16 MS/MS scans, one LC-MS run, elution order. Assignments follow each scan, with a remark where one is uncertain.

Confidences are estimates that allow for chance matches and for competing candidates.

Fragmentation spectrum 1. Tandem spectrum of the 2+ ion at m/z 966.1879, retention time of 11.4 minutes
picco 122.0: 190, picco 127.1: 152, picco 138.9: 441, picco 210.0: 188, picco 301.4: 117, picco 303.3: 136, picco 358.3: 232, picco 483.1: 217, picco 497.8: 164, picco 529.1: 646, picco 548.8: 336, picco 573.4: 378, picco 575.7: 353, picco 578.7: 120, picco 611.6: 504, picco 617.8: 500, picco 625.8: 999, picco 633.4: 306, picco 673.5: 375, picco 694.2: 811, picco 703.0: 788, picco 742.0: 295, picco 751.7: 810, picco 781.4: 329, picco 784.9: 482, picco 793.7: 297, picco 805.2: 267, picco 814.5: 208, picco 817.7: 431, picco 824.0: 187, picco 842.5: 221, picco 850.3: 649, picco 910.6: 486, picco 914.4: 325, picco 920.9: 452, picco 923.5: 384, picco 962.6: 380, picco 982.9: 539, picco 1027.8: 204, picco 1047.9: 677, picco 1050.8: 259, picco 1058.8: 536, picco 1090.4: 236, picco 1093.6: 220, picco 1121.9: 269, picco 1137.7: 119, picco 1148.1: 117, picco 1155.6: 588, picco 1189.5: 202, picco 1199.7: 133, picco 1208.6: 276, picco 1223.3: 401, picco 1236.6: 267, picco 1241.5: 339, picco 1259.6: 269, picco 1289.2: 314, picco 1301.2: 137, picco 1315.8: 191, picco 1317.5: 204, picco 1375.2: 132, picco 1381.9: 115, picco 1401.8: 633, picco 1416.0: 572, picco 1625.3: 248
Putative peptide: no reliable match

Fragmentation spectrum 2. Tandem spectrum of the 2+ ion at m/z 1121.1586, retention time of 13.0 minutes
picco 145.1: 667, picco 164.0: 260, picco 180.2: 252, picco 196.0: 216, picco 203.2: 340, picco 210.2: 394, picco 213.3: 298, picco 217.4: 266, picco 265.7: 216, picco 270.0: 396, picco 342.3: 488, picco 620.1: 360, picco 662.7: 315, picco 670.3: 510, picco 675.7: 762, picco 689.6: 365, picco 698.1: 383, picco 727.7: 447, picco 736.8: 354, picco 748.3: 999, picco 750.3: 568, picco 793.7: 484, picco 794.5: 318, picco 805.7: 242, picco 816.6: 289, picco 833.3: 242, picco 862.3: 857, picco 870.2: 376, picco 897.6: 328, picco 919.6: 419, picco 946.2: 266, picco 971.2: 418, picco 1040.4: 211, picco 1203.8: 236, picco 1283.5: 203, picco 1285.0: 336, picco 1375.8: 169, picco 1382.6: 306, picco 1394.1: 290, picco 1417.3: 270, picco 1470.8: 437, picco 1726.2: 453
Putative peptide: none found

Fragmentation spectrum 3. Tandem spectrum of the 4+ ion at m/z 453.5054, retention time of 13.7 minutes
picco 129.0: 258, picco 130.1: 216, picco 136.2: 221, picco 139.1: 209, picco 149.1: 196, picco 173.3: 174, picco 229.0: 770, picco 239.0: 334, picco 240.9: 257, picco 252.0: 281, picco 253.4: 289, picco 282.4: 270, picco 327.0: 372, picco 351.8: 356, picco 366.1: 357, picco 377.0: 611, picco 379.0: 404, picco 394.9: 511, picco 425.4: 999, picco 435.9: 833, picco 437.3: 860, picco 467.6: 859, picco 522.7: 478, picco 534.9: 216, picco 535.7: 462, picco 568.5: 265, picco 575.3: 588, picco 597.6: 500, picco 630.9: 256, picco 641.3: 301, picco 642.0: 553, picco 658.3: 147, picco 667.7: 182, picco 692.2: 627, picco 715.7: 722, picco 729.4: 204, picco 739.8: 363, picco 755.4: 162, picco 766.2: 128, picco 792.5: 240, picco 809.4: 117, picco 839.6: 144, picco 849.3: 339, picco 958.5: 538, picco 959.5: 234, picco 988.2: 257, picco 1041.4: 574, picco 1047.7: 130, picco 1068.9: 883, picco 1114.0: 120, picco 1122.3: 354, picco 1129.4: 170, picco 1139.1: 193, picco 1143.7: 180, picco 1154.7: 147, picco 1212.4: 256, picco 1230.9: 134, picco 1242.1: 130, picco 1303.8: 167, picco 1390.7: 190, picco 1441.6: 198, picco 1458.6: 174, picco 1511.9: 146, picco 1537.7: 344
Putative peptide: no peptide assigned

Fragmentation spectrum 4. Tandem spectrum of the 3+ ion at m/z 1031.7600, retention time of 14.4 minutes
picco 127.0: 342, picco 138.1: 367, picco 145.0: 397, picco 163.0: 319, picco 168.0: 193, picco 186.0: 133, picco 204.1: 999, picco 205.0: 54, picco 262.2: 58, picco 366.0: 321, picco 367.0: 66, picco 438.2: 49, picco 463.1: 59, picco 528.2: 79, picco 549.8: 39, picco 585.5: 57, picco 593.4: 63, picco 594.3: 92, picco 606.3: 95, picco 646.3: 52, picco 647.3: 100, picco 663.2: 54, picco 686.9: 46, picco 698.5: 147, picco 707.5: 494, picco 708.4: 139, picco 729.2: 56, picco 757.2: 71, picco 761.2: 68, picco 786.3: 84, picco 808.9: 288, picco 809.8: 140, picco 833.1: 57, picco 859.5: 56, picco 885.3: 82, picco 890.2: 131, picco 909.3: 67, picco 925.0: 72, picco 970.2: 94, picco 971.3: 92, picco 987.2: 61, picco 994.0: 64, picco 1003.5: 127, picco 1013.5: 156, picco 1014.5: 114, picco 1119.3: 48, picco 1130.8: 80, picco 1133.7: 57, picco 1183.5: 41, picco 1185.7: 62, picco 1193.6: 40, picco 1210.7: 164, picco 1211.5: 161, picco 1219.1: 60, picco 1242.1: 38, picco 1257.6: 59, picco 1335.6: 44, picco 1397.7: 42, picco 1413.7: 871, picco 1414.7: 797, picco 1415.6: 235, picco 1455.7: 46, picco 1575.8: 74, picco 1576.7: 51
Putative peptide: unknown

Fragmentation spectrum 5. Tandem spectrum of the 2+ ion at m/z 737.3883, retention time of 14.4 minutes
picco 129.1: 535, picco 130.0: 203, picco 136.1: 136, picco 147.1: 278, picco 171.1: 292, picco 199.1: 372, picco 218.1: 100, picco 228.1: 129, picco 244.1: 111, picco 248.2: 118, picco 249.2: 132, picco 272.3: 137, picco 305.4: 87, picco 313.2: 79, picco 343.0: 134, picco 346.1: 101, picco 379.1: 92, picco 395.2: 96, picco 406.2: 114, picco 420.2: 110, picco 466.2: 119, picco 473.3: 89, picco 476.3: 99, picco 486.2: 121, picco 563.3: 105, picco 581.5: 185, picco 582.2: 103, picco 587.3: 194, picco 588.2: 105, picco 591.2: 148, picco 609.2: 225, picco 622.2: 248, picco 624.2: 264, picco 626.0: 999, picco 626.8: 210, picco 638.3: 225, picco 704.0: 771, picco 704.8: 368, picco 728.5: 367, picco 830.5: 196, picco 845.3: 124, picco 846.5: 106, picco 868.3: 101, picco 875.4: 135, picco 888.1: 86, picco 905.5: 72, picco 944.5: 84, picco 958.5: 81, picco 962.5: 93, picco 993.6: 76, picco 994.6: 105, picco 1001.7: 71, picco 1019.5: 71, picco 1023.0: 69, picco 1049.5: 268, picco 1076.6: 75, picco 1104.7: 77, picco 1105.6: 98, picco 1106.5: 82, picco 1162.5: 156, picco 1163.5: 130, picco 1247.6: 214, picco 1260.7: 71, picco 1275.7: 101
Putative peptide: VVIGFQSHADTATK
Assignment confidence: 0.98
Bonds covered: 9 of 13; Order taken from the database: S7-H8, A9-D10, T11-A12
Fragment annotation:
* 129.1 = y_1-H2O
* 147.1 = y_1
* 171.1 = a_2
* 199.1 = b_2
* 248.2 = y_2
* 420.2 = y_4
* 638.3 = y_12^2+
* 728.5 = precursor-H2O^2+
* 830.5 = y_8
* 868.3 = b_8
* 958.5 = y_9
* 1105.6 = y_10
* 1106.5 = y_10 iso1
* 1162.5 = y_11
* 1163.5 = y_11 iso1
* 1275.7 = y_12

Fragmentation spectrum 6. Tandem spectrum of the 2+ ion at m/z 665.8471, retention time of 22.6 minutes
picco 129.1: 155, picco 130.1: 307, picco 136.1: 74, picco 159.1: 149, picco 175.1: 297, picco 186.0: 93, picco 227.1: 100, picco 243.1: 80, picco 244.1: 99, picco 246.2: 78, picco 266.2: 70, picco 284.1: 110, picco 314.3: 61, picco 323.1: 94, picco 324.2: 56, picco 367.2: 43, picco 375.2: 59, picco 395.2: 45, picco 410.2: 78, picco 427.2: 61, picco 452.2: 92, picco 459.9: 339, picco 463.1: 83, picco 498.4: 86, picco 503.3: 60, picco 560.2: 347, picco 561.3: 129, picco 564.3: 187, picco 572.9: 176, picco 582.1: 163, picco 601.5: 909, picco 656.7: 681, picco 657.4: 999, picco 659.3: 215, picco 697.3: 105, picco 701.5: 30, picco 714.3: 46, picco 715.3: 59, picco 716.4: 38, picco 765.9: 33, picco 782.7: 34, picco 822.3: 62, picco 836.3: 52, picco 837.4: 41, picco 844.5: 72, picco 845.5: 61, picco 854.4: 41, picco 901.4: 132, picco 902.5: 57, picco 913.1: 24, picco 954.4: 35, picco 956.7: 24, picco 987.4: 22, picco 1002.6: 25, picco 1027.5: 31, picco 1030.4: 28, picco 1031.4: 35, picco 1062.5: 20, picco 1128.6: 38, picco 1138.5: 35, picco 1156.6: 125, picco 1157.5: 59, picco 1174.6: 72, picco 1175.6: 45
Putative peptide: unknown

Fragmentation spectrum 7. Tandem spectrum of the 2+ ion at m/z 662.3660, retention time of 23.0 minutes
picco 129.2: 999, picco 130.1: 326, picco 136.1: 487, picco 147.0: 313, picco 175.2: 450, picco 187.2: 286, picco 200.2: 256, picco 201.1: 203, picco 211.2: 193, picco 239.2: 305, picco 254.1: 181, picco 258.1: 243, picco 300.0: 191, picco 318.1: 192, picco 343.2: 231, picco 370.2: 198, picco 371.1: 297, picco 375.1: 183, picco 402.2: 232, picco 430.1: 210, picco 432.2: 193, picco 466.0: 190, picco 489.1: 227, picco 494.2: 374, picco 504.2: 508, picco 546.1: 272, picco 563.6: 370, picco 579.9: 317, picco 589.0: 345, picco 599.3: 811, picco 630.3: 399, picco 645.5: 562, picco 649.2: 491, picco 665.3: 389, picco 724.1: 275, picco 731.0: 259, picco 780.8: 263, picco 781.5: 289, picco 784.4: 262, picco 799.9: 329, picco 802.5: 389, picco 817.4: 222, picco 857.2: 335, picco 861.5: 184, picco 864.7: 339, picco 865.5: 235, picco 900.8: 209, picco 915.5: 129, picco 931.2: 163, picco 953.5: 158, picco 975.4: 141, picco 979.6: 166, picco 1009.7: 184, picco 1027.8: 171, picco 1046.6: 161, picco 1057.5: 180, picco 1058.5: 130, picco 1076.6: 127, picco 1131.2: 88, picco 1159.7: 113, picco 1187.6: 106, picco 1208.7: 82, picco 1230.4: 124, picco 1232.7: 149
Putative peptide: no peptide assigned

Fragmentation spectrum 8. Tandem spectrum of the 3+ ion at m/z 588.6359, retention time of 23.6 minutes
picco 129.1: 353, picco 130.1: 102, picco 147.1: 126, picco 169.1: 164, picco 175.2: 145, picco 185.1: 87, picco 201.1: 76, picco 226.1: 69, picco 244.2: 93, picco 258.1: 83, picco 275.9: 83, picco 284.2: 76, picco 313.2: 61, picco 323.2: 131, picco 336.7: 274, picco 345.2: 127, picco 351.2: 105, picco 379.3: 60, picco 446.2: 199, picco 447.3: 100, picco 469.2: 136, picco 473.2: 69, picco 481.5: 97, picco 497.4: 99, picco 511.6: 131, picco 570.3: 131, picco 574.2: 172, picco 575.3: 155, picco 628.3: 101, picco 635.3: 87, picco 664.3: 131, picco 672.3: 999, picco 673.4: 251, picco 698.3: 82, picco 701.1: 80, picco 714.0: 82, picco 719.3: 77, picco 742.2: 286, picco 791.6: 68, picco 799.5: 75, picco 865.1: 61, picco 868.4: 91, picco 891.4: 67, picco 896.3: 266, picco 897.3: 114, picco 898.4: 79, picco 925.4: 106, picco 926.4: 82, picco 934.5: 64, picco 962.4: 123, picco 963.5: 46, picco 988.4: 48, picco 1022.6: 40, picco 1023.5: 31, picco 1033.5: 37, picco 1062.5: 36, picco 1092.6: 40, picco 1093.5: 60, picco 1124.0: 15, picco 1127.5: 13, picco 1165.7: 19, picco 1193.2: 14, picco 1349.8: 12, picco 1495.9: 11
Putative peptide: KEGWGGGGTRNLQFTR
Assignment confidence: 0.35
Runners-up: none of these 0.65
Fragment annotation:
* 175.2 = y_1
* 258.1 = b_2
* 275.9 = y_2 or y_4^2+
* 336.7 = b_7^2+
* 473.2 = a_4
* 664.3 = y_5
* 672.3 = b_7
* 673.4 = b_7 iso1
* 934.5 = y_7
* 1092.6 = y_9

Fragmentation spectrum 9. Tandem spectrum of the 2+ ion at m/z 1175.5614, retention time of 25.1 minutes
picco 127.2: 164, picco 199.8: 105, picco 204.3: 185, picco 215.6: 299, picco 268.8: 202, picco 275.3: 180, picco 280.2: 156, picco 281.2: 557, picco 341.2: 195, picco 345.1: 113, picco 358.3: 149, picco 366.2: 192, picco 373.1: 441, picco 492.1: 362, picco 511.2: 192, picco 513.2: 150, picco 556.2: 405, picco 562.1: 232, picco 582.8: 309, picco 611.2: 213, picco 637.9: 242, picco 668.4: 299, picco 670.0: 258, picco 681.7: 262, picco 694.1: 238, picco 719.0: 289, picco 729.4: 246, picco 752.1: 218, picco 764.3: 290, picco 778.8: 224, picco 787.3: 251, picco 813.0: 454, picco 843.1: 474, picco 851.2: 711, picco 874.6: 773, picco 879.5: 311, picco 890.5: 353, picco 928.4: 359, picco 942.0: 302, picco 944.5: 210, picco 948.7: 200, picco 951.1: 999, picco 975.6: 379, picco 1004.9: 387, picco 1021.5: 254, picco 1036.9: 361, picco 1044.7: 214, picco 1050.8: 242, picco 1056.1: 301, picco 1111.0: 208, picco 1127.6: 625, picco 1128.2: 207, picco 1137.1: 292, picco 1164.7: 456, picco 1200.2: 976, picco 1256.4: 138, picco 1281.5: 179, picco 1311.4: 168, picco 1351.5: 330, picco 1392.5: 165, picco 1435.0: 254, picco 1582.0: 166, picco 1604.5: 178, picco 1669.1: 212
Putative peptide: unidentified

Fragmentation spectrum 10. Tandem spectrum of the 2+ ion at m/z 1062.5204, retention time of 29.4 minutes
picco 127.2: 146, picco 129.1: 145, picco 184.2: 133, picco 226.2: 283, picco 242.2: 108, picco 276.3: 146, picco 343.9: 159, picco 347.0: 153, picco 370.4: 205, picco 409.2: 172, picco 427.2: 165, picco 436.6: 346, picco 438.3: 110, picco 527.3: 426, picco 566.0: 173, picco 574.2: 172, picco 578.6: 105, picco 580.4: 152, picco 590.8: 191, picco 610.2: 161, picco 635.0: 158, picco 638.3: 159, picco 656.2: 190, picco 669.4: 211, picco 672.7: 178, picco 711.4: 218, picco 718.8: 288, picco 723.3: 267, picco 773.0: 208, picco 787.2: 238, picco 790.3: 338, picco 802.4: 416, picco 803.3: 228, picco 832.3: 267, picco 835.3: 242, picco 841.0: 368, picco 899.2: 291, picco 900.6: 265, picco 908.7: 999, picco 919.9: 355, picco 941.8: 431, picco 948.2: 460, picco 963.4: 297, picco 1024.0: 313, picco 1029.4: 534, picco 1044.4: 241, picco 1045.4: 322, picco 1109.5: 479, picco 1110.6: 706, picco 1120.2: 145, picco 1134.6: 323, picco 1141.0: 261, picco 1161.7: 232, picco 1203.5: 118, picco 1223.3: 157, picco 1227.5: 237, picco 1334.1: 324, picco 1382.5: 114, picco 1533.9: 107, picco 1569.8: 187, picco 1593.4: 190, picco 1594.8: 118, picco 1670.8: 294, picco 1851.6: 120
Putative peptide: unknown

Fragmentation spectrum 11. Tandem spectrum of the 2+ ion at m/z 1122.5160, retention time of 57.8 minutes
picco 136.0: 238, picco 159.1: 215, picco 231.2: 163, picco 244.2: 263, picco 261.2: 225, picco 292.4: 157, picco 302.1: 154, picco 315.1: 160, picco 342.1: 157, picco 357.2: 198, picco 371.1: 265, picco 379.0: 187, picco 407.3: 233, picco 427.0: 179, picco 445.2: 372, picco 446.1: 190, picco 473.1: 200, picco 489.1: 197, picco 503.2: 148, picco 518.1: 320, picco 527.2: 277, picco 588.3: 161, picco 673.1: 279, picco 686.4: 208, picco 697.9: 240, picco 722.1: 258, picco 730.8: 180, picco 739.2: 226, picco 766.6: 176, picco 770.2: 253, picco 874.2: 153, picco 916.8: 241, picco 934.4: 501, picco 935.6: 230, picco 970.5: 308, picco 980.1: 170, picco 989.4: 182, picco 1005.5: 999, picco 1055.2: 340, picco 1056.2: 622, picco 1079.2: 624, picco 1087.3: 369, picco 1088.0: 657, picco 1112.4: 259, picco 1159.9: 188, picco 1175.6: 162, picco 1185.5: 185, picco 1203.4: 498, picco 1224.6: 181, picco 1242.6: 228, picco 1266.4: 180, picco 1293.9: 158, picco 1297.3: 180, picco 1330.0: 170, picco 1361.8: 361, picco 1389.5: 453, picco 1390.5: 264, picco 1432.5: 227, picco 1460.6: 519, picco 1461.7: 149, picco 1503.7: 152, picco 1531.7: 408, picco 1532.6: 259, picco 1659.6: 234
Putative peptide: unknown

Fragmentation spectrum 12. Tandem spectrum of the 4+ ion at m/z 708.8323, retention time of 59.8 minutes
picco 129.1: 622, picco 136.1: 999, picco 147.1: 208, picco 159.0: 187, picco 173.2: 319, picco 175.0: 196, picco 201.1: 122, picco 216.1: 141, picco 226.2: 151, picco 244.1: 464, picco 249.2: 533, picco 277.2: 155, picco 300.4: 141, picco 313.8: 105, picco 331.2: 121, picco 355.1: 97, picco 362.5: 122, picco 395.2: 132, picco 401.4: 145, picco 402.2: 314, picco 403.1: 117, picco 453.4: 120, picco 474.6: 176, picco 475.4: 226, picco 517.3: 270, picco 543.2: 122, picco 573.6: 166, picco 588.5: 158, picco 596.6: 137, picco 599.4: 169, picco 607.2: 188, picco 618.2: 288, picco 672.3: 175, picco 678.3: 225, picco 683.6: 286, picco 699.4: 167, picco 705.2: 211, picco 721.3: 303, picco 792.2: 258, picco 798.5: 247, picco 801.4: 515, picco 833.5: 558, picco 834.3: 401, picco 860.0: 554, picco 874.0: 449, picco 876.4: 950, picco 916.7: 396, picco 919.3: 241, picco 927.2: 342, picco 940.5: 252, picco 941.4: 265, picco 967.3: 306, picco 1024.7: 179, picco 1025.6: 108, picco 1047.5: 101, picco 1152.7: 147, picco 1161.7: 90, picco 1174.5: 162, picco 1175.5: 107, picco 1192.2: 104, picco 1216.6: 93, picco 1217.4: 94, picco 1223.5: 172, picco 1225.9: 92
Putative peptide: unidentified

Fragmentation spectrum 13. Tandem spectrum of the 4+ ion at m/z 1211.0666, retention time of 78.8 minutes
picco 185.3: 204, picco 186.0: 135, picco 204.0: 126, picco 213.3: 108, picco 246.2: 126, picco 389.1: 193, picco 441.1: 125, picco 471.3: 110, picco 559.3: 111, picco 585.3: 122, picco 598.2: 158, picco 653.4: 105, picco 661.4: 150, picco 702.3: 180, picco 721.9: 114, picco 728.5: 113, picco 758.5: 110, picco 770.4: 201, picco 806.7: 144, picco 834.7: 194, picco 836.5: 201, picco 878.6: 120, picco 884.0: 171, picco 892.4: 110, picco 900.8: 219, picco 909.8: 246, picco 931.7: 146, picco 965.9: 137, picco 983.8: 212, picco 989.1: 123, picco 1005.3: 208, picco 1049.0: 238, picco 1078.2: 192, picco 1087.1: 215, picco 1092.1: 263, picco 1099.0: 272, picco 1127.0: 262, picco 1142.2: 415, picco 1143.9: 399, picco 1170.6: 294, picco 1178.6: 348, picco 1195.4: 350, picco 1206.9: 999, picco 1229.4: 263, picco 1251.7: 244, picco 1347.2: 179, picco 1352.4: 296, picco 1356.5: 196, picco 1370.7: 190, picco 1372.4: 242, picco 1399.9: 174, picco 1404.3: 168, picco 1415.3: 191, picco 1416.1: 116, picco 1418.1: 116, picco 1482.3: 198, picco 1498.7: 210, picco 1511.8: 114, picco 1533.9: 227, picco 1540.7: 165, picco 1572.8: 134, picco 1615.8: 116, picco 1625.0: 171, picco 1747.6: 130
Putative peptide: none found

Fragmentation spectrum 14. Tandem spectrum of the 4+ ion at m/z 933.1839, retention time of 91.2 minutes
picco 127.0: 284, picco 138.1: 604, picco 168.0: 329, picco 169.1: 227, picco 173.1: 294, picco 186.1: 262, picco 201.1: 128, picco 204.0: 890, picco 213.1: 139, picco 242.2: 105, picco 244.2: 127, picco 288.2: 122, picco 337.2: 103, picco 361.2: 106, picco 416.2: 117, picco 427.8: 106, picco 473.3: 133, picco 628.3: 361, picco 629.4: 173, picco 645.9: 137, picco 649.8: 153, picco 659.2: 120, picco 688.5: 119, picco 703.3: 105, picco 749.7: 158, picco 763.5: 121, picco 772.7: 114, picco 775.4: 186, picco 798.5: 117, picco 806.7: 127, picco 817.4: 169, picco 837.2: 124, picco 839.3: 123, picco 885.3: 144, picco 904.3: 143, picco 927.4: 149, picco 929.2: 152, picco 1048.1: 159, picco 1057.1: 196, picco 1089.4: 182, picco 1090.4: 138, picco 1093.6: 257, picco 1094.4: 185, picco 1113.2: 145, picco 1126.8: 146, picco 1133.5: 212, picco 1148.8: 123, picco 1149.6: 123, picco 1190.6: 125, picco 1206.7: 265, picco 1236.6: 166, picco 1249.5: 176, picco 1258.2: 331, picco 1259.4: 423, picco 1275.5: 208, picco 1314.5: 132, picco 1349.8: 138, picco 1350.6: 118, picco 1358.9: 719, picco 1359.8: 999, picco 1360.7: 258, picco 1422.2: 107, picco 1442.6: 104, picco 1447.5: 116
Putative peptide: none found

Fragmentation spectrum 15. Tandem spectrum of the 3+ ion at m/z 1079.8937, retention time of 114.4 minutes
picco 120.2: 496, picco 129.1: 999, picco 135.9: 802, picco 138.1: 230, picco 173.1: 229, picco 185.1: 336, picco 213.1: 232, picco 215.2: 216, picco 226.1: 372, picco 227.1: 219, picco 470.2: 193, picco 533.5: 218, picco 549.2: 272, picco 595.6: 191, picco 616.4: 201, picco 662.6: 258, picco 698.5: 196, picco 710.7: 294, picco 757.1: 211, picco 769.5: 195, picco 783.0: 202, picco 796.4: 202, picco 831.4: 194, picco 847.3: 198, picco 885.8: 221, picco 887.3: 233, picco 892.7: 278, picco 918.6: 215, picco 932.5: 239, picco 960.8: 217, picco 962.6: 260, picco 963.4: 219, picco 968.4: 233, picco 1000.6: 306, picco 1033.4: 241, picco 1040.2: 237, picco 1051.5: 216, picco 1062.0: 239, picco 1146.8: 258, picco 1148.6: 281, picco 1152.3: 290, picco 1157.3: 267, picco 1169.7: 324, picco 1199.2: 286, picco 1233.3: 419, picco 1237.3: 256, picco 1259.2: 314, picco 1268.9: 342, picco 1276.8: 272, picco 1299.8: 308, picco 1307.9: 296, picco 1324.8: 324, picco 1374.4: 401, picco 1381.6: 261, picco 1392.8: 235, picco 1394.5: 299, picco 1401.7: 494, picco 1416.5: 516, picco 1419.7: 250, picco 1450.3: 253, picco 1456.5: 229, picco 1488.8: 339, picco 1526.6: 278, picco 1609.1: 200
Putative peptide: no peptide assigned

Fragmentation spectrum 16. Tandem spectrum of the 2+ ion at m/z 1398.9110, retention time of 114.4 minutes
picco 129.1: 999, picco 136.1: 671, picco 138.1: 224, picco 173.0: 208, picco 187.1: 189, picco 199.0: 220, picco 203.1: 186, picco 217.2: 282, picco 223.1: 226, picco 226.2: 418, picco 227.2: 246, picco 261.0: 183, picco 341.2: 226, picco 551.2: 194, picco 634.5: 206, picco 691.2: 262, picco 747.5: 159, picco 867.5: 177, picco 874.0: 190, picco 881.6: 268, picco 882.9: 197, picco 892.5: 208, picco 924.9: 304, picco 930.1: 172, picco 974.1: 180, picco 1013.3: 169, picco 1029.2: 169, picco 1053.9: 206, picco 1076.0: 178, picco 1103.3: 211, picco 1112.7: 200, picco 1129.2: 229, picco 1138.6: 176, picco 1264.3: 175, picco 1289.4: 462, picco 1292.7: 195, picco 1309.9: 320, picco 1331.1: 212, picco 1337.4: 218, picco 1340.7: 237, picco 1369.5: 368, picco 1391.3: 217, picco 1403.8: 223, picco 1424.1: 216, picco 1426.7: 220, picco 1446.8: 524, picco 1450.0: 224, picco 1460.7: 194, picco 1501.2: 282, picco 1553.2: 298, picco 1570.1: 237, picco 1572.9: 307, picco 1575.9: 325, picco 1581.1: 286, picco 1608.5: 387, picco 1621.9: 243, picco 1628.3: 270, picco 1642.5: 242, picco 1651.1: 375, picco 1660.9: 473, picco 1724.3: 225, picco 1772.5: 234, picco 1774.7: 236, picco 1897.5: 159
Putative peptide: no confident match

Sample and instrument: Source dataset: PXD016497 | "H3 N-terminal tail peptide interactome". Species: Xenopus laevis. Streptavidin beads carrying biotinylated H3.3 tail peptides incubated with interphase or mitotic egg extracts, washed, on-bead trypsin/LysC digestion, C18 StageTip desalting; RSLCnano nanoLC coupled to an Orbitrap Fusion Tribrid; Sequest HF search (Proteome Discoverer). Experimental condition: material: egg extract; extract: biotinylated H3.3 N-terminal tail peptide pull-down, streptavidin beads. The sample was digested using trypsin. Method used for fragmentation: HCD. Fragment masses are of low resolution, good to about 0.5 m/z.